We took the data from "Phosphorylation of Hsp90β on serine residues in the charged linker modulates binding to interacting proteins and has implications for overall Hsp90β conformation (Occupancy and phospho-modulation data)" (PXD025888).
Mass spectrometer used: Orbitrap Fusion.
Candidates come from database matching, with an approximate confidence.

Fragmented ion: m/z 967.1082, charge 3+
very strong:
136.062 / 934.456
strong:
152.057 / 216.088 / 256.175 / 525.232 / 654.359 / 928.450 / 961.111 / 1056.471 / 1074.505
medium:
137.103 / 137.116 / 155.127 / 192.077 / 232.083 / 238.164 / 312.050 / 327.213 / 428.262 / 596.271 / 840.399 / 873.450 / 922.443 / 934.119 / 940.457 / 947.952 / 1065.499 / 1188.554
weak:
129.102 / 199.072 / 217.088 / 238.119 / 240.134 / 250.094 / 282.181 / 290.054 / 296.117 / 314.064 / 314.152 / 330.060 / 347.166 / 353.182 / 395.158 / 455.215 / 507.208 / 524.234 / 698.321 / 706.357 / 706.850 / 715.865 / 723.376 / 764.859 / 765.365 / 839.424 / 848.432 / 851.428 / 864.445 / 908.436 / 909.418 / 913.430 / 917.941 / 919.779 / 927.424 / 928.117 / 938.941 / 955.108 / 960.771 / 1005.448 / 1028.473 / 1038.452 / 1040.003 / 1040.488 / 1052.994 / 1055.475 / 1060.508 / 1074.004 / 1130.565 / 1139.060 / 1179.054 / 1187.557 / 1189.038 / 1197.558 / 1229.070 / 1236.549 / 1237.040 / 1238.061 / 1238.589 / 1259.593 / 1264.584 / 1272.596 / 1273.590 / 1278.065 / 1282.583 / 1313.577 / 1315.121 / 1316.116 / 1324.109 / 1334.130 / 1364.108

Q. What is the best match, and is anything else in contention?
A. R(+10)GEGDAPFSEPGTTSTQR(+10)PSS(ph)PETATK(+8)
Estimated probability: 95%
Also possible: none found

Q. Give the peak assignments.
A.
* 155.127 = y1
* 256.175 = y2
* 327.213 = y3
* 428.262 = y4
* 654.359 = y6
* 1005.448 = y9
* 922.443 = y17 2+
* 353.182 = b3
* 525.232 = b5
* 596.271 = b6
* 347.166 = b7 2+
* 840.399 = b8
* 927.424 = b9
* 1056.471 = b10
* 947.952 = b18 2+
* 1040.003 = b20 2+
* 1236.549 = b23 2+
* 137.116 = y1-H2O
* 238.164 = y2-H2O
* 723.376 = y7-H3PO4
* 1282.583 = y11-NH3
* 873.450 = y17-H3PO4 2+
* 913.430 = y17-H2O 2+
* 1139.060 = y22-H3PO4 2+
* 1179.054 = y22-H2O 2+
* 1237.040 = y23-NH3 2+
* 909.418 = b9-H2O
* 455.215 = b9-H2O 2+
* 1038.452 = b10-H2O
* 698.321 = b14-NH3 2+
* 938.941 = b18-H2O 2+
* 1074.505 = b21-H3PO4 2+
* 1187.557 = b23-H3PO4 2+
* 1238.061 = b24-H3PO4 2+
* 1278.065 = b24-H2O 2+
* 1273.590 = b25-H3PO4 2+
* 1313.577 = b25-H2O 2+
* 1324.109 = b26-H3PO4 2+
* 1364.108 = b26-H2O 2+
* 1028.473 = a10
* 934.456 = prec-H3PO4 3+
* 961.111 = prec-H2O 3+
* 199.072 = int. SE-H2O
* 217.088 = int. SE
* 1040.488 = b20 2+ isotope

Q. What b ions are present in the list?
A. b3, b5, b6, b7, b8, b9, b10, b18, b20 and b23.

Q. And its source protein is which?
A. Serine/arginine repetitive matrix protein 2 (SRRM2, Q9UQ35), residues 303 to 329.